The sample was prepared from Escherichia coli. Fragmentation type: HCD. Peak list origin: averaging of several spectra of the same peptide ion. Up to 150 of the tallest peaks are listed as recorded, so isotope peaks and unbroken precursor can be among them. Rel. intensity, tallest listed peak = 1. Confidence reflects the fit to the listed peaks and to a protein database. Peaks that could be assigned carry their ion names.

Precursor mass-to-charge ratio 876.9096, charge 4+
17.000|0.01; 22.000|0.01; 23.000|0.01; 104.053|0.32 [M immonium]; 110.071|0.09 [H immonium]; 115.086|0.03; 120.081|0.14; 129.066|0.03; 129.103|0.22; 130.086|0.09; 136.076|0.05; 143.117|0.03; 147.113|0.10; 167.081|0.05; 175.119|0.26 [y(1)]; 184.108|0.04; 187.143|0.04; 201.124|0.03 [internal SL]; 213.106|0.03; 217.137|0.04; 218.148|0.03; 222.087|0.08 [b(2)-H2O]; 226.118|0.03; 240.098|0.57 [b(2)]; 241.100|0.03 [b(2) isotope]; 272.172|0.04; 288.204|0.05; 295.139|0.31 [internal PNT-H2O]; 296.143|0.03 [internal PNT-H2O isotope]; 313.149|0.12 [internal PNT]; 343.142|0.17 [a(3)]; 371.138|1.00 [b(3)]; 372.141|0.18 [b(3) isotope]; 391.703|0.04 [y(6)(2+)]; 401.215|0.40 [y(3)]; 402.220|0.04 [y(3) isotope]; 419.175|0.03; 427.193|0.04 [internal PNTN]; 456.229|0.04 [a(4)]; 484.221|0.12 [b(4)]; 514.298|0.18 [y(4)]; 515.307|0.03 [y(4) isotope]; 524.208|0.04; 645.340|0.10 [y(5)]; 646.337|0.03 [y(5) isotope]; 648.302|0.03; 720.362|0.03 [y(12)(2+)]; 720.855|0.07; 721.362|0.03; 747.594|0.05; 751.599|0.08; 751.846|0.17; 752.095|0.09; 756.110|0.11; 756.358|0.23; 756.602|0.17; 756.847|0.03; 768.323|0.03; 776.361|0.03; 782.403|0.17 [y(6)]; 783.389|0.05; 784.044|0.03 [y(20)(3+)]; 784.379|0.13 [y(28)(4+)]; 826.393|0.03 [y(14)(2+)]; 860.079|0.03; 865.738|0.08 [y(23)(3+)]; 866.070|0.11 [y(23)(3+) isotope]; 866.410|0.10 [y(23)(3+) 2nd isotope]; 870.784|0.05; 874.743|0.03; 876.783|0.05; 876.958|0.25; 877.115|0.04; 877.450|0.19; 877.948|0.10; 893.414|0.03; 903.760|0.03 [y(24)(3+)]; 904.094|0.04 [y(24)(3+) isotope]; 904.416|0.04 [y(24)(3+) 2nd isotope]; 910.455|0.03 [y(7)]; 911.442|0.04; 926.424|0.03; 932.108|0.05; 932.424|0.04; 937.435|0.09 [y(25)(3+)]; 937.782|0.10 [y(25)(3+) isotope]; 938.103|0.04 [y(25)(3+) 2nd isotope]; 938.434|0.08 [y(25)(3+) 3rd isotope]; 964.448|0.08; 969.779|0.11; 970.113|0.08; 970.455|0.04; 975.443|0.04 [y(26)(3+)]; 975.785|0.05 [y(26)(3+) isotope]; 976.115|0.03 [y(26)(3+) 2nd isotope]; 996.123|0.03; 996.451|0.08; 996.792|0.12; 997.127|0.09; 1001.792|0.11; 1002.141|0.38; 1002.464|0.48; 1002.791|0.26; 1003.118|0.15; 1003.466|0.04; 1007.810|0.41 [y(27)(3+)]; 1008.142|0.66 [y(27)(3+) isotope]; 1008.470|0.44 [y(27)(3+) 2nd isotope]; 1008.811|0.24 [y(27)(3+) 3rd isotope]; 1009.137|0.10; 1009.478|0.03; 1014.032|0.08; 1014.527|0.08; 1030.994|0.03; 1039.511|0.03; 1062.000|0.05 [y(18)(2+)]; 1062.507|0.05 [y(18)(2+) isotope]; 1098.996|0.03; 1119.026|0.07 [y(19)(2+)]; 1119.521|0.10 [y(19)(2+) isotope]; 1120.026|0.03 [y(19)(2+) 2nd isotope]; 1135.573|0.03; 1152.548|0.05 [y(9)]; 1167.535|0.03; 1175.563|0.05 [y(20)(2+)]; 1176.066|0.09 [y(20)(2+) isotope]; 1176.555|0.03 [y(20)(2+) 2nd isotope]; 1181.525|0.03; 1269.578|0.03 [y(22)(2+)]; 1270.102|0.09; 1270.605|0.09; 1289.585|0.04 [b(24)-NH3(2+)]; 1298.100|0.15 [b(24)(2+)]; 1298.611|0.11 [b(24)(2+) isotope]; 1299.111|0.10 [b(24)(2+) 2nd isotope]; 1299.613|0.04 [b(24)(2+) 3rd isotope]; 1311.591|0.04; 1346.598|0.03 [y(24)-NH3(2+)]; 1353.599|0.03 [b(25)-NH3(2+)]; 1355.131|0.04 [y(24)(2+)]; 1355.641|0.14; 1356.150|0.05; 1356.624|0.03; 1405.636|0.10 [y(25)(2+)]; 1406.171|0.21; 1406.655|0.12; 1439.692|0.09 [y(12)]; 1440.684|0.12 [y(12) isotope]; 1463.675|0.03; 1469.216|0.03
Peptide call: Q[Gln->pyro-Glu]QMLPNTNGGMLNSNRNPDSSLNQQHMLPER
Est. probability: 99%
PTMs: cyclisation to pyroglutamate on Q1; Theoretical neutral mass: 3503.6093 Da; Protein match: Uncharacterized protein YhhA (yhhA, P0ADX7); Position in protein: 93-123; Protein's organism: Escherichia coli; Order taken from the database: Q1-Q2, G10-M11, S14-N17, P18-D19, S20-L22, N23-Q24, P29-E30